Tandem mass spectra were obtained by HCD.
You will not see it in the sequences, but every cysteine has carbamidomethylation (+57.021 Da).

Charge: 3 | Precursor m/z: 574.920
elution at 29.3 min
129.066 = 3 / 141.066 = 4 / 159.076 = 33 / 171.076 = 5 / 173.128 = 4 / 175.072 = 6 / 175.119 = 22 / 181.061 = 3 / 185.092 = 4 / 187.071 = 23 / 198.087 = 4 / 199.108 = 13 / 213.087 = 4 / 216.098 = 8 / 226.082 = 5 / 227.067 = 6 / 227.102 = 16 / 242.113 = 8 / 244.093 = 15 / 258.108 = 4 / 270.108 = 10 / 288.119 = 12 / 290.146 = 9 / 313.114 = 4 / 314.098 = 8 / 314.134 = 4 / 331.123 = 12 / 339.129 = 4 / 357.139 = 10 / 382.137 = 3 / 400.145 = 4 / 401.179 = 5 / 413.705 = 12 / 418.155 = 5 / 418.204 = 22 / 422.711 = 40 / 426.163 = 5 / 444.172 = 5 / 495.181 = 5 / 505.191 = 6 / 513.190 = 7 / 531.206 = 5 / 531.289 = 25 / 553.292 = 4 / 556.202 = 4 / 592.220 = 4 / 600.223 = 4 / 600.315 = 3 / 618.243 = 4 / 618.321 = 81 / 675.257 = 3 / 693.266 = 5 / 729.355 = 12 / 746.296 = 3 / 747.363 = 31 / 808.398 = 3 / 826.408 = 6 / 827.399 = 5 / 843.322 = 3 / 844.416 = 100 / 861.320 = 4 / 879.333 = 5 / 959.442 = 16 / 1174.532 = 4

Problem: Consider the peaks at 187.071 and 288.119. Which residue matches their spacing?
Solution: They sit 101.048 apart, and that matches threonine (T) (residue mass 101.048).

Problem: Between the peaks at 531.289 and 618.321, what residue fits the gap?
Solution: The distance between the peaks is 87.032, which fits the residue mass of serine (S), 87.032.

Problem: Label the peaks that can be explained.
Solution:
- 175.119: y1 +R
- 290.146: y2 +D
- 418.204: y3 +Q
- 531.289: y4 +L
- 618.321: y5 +S
- 747.363: y6 +E
- 844.416: y7 +P
- 422.711: y7++
- 959.442: y8 +D
- 1174.532: y10 +SQ
- 187.071: b2 +N(+0.98)A
- 288.119: b3 +T
- 879.333: b9
- 401.179: y3-NH3
- 600.315: y5-H2O
- 729.355: y6-H2O
- 826.408: y7-H2O
- 413.705: y7-H2O++
- 270.108: b3-H2O
- 357.139: b4-H2O
- 444.172: b5-H2O
- 531.206: b6-H2O
- 618.243: b7-H2O
- 746.296: b8-H2O
- 861.320: b9-H2O
- 159.076: a2
- 175.072: int(SS)
- 185.092: int(DP-CO)
- 198.087: int(SQ-H2O)
- 199.108: int(PE-CO)
- 213.087: int(DP)
- 216.098: int(SQ)
- 227.102: int(PE)
- 244.093: int(QD)
- 313.114: int(SQD-H2O)
- 314.134: int(PES)
- 331.123: int(SQD)
- 418.155: int(SSQD)

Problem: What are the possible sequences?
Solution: N(+0.98)ATSSSSQDPESLQDR (99%)